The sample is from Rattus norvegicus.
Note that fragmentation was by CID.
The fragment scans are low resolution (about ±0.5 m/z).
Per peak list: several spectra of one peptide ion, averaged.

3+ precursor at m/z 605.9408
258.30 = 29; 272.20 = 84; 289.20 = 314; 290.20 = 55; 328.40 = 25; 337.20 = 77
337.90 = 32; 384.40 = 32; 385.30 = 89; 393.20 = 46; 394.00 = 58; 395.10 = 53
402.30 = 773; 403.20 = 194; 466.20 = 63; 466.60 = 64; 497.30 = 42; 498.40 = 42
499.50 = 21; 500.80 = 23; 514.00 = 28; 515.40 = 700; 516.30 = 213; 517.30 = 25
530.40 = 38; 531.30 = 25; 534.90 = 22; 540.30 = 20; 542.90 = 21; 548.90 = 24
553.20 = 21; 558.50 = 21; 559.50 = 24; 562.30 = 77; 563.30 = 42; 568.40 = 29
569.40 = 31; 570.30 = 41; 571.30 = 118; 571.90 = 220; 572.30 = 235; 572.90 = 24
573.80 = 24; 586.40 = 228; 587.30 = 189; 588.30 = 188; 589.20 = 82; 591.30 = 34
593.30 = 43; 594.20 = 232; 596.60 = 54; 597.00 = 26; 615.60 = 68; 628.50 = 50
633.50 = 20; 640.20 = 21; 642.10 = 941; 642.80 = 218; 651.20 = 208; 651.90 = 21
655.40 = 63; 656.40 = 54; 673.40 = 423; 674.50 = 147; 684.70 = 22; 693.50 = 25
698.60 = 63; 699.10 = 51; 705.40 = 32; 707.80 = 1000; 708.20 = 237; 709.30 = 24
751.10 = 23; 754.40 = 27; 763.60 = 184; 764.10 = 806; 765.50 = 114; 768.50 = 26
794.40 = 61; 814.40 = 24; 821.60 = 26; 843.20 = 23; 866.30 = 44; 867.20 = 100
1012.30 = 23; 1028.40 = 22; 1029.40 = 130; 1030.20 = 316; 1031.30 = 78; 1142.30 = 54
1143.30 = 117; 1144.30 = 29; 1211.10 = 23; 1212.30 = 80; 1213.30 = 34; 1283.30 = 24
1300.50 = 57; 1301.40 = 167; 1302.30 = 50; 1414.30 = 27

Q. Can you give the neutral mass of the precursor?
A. In daltons, 1814.801, from (m/z − 1.00728) × 3.

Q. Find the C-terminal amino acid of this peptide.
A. Arginine [R].

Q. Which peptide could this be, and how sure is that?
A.
1. KGEAEC[Carbamidomethyl]HWADTELNR	very high, 98%

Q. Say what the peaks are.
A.
272.20  y2-NH3
289.20  y2
385.30  y3-NH3
402.30  y3
403.20  y3 M+1
497.30  b5-H2O
515.40  b5
516.30  b5 M+1
571.30  y9^2+
651.20  y10^2+
707.80  b12^2+
764.10  b13^2+
1301.40  y10
1302.30  y10 M+1

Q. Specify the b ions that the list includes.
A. b5, b12 and b13.

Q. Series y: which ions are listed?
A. y2, y3, y9 and y10.

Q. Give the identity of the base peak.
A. The identity of the m/z 707.80 peak is b12^2+: the first 12 residues (KGEAECHWADTE), charge 2+.

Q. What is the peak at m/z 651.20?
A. That peak, m/z 651.20, is y10^2+: the last 10 residues (CHWADTELNR), charge 2+.